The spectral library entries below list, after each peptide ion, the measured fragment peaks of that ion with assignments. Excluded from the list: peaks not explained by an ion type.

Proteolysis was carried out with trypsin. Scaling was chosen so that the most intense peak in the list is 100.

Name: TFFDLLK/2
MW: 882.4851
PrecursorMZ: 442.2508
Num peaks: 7
120.081 95 F immonium
249.124 15 b2
260.197 26 y2
410.170 19 FFD internal
488.310 15 y4
635.376 100 y5
782.448 24 y6
Reliability: 95%

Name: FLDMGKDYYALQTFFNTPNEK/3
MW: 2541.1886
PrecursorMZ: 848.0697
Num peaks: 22
101.070 15 Q immonium
120.080 100 F immonium
136.075 50 Y immonium
212.103 18 PN internal
216.098 20 NT internal
233.163 51 a2
244.127 11 y4^2+
376.186 25 b3
487.252 77 y4
604.290 8 y10-18^2+
692.351 9 b6
702.340 35 y6
765.352 11 b13-17^2+
970.434 24 b8
996.474 47 y8
1079.508 13 y9-18
1097.526 53 y9
1133.502 18 b9
1204.535 48 b10
1207.560 22 y10-18
1225.587 20 y10
1317.622 20 b11
Reliability: 99%

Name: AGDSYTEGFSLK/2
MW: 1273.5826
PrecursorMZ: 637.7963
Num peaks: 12
120.081 20 F immonium
136.076 39 Y immonium
331.127 13 b4
347.227 21 y3
551.319 33 y5
680.362 33 y6
781.409 100 y7
944.469 47 y8
1013.500 11 y9-18
1031.510 49 y9
1146.539 12 y10
1203.565 10 y11
Reliability: 99%

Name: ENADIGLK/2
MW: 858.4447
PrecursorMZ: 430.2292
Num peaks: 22
102.055 30 a1
130.086 32 y1-17
147.113 81 y1
201.123 6 DI-28 internal
216.099 4 a2
226.083 44 b2-18
229.119 3 DI internal
242.187 3 y2-18
244.093 9 b2
260.197 25 y2
286.140 11 DIG internal
297.120 20 b3-18
301.114 2 NAD internal
317.219 100 y3
412.146 18 b4-18
527.320 5 y5-18
545.333 54 y5
598.354 3 y6-18
616.367 72 y6
713.348 11 b7
713.383 11 y7-17
730.409 18 y7
Reliability: 99%

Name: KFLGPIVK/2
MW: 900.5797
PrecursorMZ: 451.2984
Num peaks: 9
120.081 29 F immonium
129.101 100 y1-18
147.112 43 y1
246.181 19 y2
272.173 41 b5^2+
456.317 5 y4
513.344 10 y5
626.422 17 y6
773.493 21 y7
Reliability: 99%